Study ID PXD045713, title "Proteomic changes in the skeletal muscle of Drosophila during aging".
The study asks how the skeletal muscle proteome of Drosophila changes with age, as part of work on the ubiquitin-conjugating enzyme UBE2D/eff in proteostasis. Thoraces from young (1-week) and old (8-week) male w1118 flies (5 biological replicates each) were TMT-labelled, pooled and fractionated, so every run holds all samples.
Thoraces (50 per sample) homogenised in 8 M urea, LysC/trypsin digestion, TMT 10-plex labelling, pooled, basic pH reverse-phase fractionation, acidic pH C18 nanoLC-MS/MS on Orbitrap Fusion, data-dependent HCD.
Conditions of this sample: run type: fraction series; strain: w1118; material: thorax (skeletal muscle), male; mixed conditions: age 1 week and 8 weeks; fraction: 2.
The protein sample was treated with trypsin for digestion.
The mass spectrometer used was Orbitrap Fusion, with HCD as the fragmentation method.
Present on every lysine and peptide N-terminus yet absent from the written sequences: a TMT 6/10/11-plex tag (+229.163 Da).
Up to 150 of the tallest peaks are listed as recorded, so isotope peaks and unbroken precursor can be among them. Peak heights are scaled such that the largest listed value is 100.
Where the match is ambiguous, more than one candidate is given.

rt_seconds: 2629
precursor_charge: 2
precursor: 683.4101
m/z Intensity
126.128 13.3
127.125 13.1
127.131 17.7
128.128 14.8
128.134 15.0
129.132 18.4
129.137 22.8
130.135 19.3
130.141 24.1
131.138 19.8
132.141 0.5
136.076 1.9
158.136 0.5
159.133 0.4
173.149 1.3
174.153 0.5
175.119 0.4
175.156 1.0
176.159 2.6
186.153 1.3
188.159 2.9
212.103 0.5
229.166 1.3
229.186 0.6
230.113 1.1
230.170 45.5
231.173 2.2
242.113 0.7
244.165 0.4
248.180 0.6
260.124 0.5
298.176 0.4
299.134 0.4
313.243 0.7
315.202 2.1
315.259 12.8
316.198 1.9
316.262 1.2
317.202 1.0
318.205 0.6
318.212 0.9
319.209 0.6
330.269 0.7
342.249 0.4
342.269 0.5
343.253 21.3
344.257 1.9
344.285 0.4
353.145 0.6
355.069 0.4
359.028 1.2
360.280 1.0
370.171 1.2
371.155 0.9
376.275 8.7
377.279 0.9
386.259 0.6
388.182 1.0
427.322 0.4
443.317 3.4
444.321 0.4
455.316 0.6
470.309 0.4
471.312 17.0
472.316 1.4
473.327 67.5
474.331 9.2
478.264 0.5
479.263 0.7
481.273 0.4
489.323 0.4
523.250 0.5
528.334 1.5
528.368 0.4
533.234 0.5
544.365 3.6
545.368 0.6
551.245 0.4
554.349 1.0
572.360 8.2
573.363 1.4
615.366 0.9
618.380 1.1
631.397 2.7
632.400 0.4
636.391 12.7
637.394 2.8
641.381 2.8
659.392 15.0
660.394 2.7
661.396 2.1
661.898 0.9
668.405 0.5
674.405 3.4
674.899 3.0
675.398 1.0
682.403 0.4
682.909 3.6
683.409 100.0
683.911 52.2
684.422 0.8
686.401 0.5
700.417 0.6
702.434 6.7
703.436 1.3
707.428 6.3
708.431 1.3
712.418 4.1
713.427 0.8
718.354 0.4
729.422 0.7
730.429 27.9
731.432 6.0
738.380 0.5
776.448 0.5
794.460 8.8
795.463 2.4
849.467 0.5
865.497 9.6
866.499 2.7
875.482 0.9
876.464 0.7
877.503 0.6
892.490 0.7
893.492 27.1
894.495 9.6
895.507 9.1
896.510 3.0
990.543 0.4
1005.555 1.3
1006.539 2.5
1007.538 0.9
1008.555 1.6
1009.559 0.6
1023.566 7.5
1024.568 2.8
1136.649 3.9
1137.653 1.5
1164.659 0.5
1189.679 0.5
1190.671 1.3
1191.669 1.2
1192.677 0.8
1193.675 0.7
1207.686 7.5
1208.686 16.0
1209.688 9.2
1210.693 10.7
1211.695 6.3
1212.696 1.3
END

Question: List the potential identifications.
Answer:
  LQTSAYPK	99%

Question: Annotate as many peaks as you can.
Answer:
126.128  tag reporter
127.125  tag reporter
127.131  tag reporter
128.128  tag reporter
128.134  tag reporter
129.132  tag reporter
129.137  tag reporter
130.135  tag reporter
130.141  tag reporter
131.138  tag reporter
132.141  tag reporter M+1
136.076  immonium Y
212.103  internal-QT-H2O
230.113  internal-QT
230.170  intact tag
231.173  intact tag M+1
242.113  internal-TSA-H2O
260.124  internal-TSA
315.259  a1+
316.262  a1+ M+1
343.253  b1+
344.257  b1+ M+1
376.275  y1+
377.279  y1+ M+1
388.182  internal-QTSA
443.317  a2+
444.321  a2+ M+1
455.316  y2-H2O+
471.312  b2+
472.316  b2+ M+1
473.327  y2+
474.331  y2+ M+1
544.365  a3+
545.368  a3+ M+1
554.349  b3-H2O+
572.360  b3+
573.363  b3+ M+1
618.380  y3-H2O+
631.397  a4+
632.400  a4+ M+1
636.391  y3+
637.394  y3+ M+1
641.381  b4-H2O+
659.392  b4+
660.394  b4+ M+1
661.396  b4+ M+2
674.405  precursor-H2O++
683.409  precursor++
683.911  precursor++ M+1
702.434  a5+
703.436  a5+ M+1
707.428  y4+
708.431  y4+ M+1
712.418  b5-H2O+
713.427  b5-H2O+ M+1
730.429  b5+
731.432  b5+ M+1
776.448  y5-H2O+
794.460  y5+
795.463  y5+ M+1
865.497  a6+
866.499  a6+ M+1
875.482  b6-H2O+
876.464  b6-NH3+
877.503  y6-H2O+
893.492  b6+
894.495  b6+ M+1
990.543  b7+
1005.555  y7-H2O+
1006.539  y7-NH3+
1007.538  y7-NH3+ M+1
1023.566  y7+
1024.568  y7+ M+1

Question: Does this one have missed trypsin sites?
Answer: There are none.

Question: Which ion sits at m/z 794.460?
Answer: The signal at m/z 794.460 is annotated y5+: the last 5 residues (SAYPK), charge 1+.

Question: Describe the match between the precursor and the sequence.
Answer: The error is -1.0 ppm, given a calculated m/z of 683.4107.

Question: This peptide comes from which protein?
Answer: Apolipoprotein lipid transfer particle (Apoltp, Q7KTG2), residues 1283 to 1290.